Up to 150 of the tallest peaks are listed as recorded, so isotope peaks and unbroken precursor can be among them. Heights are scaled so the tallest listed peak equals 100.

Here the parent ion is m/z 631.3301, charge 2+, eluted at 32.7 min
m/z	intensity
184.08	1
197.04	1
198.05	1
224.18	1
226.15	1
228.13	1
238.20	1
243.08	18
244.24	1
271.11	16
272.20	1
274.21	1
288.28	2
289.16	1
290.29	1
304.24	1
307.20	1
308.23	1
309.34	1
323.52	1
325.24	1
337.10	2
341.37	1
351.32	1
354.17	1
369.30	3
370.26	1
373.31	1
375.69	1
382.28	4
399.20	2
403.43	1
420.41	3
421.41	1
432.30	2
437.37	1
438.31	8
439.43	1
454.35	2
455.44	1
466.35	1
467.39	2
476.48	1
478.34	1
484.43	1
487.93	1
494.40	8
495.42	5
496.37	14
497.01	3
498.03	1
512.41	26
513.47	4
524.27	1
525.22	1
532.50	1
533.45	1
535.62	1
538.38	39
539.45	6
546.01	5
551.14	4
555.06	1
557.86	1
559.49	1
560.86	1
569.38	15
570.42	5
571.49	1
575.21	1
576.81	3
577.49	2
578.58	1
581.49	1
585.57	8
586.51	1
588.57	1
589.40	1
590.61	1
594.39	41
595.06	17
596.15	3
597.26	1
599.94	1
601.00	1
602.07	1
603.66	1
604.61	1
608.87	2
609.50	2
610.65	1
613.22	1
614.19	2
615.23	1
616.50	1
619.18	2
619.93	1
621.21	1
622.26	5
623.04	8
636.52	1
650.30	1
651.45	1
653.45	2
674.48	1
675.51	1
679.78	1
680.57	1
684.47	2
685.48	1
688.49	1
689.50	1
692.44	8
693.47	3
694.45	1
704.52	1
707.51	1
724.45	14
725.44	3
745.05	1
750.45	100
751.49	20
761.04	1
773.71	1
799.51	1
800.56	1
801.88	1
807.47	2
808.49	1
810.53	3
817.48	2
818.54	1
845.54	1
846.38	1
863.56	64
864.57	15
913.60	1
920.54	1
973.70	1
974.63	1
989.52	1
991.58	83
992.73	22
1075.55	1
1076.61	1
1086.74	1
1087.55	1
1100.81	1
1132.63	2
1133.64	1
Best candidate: [Carbamidomethyl]-NVKLPDAYER
Certainty: likely, 80%
Precursor neutral mass: 1260.646 Da
Peak identities: 750.45 (y6), 991.58 (y8), 863.56 (y7), 538.38 (y4), 512.41 (b4), 992.73 (y8 13C), 751.49 (y6 13C), 243.08 (a2), 271.11 (b2), 864.57 (y7 13C), 724.45 (b6), 496.37 (y8++), 494.40 (b4-H2O), 539.45 (y4 13C), 546.01 (y9++), 382.28 (b3-NH3), 513.47 (b4 13C), 725.44 (b6 13C), 399.20 (b3), 653.45 (y5), 432.30 (y7++)

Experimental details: The specimen is from Homo sapiens. Sample details: genotype: G6PD site-specific acetyl-lysine K89; extract: in-gel trypsin digest of G6PD band. The enzyme used for digestion was trypsin. Spectra were recorded on LTQ Orbitrap using CID fragmentation. Low-resolution MS/MS; allow 0.5 m/z on fragment masses.